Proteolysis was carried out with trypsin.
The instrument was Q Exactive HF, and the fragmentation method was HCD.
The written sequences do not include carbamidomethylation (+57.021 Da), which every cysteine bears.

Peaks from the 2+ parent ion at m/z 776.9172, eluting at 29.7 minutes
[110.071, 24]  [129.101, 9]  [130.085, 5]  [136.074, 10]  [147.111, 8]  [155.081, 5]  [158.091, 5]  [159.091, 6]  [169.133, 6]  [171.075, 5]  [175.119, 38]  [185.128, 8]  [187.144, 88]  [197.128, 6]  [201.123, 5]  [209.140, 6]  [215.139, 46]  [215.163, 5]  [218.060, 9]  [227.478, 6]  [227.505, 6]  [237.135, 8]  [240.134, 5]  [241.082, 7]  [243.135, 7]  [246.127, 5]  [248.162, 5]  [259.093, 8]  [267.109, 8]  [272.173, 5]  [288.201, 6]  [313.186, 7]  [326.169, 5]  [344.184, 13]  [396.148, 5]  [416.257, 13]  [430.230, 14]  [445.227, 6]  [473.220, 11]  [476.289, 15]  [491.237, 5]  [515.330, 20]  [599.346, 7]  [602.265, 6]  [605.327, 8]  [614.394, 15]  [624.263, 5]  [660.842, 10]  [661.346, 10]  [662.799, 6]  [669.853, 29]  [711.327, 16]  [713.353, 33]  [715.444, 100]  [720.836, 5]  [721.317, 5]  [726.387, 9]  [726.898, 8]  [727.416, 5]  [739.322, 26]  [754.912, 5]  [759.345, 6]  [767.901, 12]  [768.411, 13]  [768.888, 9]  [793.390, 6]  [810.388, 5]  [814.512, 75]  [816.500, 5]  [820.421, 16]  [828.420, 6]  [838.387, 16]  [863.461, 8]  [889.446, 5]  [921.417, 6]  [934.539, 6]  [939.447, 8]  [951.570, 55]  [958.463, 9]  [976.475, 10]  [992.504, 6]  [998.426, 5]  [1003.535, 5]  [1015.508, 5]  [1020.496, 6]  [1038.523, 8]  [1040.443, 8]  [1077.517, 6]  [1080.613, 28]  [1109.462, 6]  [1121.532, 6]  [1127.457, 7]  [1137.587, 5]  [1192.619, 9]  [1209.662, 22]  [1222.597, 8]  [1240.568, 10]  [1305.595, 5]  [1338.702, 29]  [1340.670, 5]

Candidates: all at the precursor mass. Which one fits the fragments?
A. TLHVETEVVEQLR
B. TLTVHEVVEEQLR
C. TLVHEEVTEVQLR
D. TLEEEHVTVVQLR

The answer is TLEEEHVTVVQLR, option D. b and y ions matched to peaks: 9 for A, 8 for B, 10 for C and 24 for D.

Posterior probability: 99%
Peak annotations:
175.119 → y1 +R
288.201 → y2 +L
416.257 → y3 +Q
515.330 → y4 +V
614.394 → y5 +V
715.444 → y6 +T
814.512 → y7 +V
951.570 → y8 +H
476.289 → y8++
1080.613 → y9 +E
1209.662 → y10 +E
605.327 → y10++
1338.702 → y11 +E
669.853 → y11++
726.387 → y12++ +L
215.139 → b2 +TL
344.184 → b3 +E
473.220 → b4 +E
602.265 → b5 +E
739.322 → b6 +H
838.387 → b7 +V
939.447 → b8 +T
1038.523 → b9 +V
1137.587 → b10 +V
158.091 → y1-NH3
934.539 → y8-NH3
1192.619 → y10-NH3
660.842 → y11-H2O++
661.346 → y11-NH3++
197.128 → b2-H2O
326.169 → b3-H2O
721.317 → b6-H2O
921.417 → b8-H2O
1020.496 → b9-H2O
187.144 → a2
445.227 → a4
711.327 → a6
767.901 → p-H2O++
768.411 → p-NH3++
201.123 → internal VT
209.140 → internal HV-CO
237.135 → internal HV
241.082 → internal EE-H2O
243.135 → internal LE
259.093 → internal EE
267.109 → internal EH
396.148 → internal EEH
110.071 → H immonium